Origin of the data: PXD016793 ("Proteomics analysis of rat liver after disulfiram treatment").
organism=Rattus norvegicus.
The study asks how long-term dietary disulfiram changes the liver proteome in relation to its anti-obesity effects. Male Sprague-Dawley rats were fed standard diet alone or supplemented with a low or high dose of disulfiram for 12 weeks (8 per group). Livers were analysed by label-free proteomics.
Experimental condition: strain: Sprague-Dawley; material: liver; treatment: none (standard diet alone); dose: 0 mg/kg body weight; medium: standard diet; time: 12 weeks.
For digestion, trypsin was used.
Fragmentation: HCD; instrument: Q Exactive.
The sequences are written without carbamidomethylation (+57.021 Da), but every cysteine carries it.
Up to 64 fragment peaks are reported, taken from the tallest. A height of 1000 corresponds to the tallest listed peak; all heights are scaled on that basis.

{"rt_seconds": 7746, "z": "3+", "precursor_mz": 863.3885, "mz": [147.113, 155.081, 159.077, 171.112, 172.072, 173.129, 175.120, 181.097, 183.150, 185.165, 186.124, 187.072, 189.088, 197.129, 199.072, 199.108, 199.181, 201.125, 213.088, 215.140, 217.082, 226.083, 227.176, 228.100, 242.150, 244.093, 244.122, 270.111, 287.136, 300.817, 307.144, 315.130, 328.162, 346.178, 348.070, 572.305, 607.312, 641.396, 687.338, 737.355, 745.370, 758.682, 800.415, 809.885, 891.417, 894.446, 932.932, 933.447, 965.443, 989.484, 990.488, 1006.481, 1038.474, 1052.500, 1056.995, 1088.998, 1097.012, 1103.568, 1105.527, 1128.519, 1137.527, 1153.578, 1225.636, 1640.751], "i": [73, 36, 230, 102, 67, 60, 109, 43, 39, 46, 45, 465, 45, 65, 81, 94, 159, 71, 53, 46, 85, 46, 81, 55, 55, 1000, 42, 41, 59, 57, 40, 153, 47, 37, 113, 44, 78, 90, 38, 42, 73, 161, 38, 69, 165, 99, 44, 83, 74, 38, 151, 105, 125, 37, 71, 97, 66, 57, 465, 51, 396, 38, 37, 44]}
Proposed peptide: DAGAPTFM(ox)YEFEYRPSFVSAMR
Assignment confidence: 99%
Modifications: oxidation on M8 | Calculated mass: 2587.1512 Da | Precursor mass error: -2.9 ppm | Intensity explained: 60% | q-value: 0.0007 | Order not shown by the fragments: D1-A2, F7-M8, F11-E12, Y13-R14, P15-M21
Annotated peaks: 159.077 a2; 171.112 int(PT-CO); 175.120 y1; 181.097 int(PT-H2O); 187.072 b2; 199.108 int(PT); 226.083 b3-H2O; 244.093 b3; 287.136 a4; 315.130 b4; 346.178 int(PTF); 607.312 y10^2; 745.370 y12^2; 809.885 y13^2; 891.417 y14^2; 894.446 y8; 1038.474 y16^2; 1056.995 y17-CH4SO^2; 1088.998 y17^2; 1105.527 y18-CH4SO^2; 1128.519 y18-H2O^2; 1137.527 y18^2